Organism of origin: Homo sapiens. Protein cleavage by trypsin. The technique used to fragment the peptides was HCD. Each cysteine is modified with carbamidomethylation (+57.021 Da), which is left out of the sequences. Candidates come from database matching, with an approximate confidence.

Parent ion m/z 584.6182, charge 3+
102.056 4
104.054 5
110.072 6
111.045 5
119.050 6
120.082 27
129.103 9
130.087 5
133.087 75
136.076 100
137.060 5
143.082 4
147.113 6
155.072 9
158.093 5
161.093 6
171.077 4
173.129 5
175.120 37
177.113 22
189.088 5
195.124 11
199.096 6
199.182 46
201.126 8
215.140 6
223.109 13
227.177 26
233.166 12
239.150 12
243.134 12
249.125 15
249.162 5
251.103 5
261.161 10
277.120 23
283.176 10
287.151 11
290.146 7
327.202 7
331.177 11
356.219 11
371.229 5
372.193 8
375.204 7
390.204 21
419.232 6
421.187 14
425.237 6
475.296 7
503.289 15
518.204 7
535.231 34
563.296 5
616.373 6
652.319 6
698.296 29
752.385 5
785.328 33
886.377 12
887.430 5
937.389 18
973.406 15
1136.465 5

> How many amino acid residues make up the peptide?
It has 14 residues.

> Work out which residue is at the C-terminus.
That is arginine (R).

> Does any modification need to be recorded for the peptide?
The answer is no.

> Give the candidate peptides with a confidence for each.
- ILEFLYSTSYNMDR (99%)

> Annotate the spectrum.
Y immonium	136.076
a2	199.182
y1	175.120
y4	535.231
y6	785.328
y5	698.296
F immonium	120.082
b2	227.177
internal-EF	277.120
internal-LEF	390.204
internal-EF-CO	249.125
y8	973.406
b4	503.289
y3	421.187
internal-YS-CO	223.109
internal-FL-CO	233.166
y7	886.377
internal-LE	243.134
b3	356.219
internal-FL	261.161
internal-LEF-H2O	372.193
y4-NH3	518.204
a4	475.296
y2	290.146
internal-LE-CO	215.140
b5	616.373
internal-ST-CO	161.093
internal-ST	189.088
y9	1136.465
M immonium	104.054
internal-YS	251.103
y1-NH3	158.093
internal-ST-H2O	171.077
E immonium	102.056

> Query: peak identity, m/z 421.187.
The peak at m/z 421.187 comes from y3, that is, the last 3 residues (MDR), charge 1+.

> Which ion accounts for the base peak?
m/z 136.076 represents Y immonium, namely the immonium ion of tyrosine.

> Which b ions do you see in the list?
b2, b3, b4 and b5.

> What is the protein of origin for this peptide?
11-beta-hydroxysteroid dehydrogenase 1 (HSD11B1, P28845), residues 275 to 288.